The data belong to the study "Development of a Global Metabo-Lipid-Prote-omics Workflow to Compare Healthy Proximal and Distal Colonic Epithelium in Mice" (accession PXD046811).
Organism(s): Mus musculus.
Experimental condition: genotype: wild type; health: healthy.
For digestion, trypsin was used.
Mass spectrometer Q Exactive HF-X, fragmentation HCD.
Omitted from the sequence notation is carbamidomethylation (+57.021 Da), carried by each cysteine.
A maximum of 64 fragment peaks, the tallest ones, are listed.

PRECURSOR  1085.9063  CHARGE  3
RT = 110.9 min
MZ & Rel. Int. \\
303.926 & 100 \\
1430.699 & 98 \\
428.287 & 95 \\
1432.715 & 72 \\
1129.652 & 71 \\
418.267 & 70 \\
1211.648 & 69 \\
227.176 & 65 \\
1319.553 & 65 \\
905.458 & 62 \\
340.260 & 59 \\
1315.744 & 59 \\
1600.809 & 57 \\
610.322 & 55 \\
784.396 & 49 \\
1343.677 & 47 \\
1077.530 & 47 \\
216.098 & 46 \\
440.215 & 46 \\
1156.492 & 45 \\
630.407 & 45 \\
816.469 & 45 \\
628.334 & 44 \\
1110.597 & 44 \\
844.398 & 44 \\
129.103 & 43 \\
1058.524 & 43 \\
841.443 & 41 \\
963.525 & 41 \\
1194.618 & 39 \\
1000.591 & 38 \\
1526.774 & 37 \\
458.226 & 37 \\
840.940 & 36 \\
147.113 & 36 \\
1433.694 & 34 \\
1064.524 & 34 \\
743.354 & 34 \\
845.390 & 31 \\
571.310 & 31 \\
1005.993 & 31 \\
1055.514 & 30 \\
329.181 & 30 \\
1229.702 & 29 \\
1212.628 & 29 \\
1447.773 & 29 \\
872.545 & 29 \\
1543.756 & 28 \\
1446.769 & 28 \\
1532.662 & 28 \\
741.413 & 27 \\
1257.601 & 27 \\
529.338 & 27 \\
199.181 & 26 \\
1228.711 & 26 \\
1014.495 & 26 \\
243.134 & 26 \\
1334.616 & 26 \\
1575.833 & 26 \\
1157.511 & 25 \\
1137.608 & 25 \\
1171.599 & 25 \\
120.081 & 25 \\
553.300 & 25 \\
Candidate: TKQFAPIHAEAPEFIEMSVEQEILVTGIK (90%)
Molecular formula: C148H235N35O45S | Calculated monoisotopic mass: 3254.6897 Da | Precursor error: +2.3 ppm | Cleavages seen: 12 of 28 | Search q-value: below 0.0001 | Protein's organism: Mus musculus | Residues the ladder does not order: T1-A11, P12-F14, E22-I23, L24-V25, T26-I28
Ion assignments: 1129.652: y10, 418.267: y4, 905.458: b16^2+, 1315.744: y12, 784.396: b14^2+, 630.407: y6, 129.103: y1-H2O, 841.443: b15^2+ iso1, 1194.618: b11, 1000.591: y9, 840.940: b15^2+, 147.113: y1, 1005.993: b18-NH3^2+, 1055.514: b19-NH3^2+, 1447.773: y13 iso1, 872.545: y8, 1446.769: y13, 1228.711: y11, 1014.495: b18^2+, 1575.833: y14, 120.081: F immonium, 553.300: b10-H2O^2+
Likely interfering peptide: EISQLGISGDITLTSANHAMI/2 at m/z 1086.05, with 243.134: b2, 458.226: b4, 571.310: b5, 741.413: b7, 844.398: y8, 1058.524: y10, 1430.699: y14